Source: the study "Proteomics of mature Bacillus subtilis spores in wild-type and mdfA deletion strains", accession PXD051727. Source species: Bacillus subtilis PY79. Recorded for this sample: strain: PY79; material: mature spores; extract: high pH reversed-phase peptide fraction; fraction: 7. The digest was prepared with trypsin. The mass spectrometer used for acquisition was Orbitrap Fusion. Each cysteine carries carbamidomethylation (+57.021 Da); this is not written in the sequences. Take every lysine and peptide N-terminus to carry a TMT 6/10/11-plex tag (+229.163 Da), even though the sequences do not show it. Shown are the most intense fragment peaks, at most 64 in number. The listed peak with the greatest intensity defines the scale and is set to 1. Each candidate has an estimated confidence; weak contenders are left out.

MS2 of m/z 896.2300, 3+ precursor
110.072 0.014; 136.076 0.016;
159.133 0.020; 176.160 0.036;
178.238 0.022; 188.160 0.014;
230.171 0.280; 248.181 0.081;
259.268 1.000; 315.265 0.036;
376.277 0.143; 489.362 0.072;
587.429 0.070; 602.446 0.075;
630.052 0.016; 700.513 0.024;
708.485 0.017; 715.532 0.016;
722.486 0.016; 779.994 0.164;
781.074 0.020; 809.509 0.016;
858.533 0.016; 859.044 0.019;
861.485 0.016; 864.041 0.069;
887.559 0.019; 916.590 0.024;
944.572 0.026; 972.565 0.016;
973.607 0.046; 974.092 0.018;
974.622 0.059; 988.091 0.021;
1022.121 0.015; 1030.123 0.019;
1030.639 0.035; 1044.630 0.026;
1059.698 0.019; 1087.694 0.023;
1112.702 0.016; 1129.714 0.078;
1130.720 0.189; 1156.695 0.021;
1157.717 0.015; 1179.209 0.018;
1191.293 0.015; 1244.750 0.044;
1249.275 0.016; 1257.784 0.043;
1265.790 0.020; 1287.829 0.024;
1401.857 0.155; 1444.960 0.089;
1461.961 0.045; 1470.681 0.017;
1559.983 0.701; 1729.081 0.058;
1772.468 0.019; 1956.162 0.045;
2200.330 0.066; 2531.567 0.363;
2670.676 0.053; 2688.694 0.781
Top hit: KLSEGIKNGVGNSILIK (high, 90%)
Formula: C110[13C]16H220N26[15N]4O32
Intensity explained: 16%
Backbone bonds with an ion: 10 of 16
From protein: Enolase (eno, P37869)
Residues: 323-339
Protein's organism: Bacillus subtilis
Order not fixed by the main ion series: S3-E4, I6-K7, G9-S13
Peak identities: 230.171 is tag ion | 376.277 is y1 | 489.362 is y2 | 587.429 is b1 | 602.446 is y3 | 700.513 is b2 | 715.532 is y4 | 722.486 is b7++ | 916.590 is b4 | 973.607 is b5 | 1112.702 is y9-NH3 | 1129.714 is y9